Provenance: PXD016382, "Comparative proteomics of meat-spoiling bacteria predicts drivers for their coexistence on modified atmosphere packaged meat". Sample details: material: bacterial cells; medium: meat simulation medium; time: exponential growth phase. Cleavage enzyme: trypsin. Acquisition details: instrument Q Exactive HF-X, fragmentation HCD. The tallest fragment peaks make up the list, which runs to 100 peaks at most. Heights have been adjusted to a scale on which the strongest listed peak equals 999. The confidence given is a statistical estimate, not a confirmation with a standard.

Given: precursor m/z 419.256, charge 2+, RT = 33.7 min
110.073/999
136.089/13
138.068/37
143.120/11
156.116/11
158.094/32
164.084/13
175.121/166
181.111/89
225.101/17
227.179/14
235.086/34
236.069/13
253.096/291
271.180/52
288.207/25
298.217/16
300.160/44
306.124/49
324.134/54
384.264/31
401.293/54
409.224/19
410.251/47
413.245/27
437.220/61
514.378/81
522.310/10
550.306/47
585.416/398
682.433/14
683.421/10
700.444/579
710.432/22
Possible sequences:
* HDAIILR (99%)
Modified residues: none
Theoretical neutral mass: 836.4868 Da
Intensity explained: 94%
Bond coverage: 6 of 6
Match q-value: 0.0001
Measured neutral mass: 836.497 Da
Identified fragments: 175.121 = y1; 288.207 = y2; 401.293 = y3; 514.378 = y4; 585.416 = y5; 700.444 = y6; 253.096 = b2; 324.134 = b3; 437.220 = b4; 550.306 = b5; 158.094 = y1-NH3; 271.180 = y2-NH3; 384.264 = y3-NH3; 682.433 = y6-H2O; 683.421 = y6-NH3; 235.086 = b2-H2O; 306.124 = b3-H2O; 225.101 = a2; 409.224 = a4; 522.310 = a5; 410.251 = precursor-H2O 2+; 227.179 = int(II); 298.217 = int(AII); 300.160 = int(DAI); 413.245 = int(DAII); 110.073 = imm(H)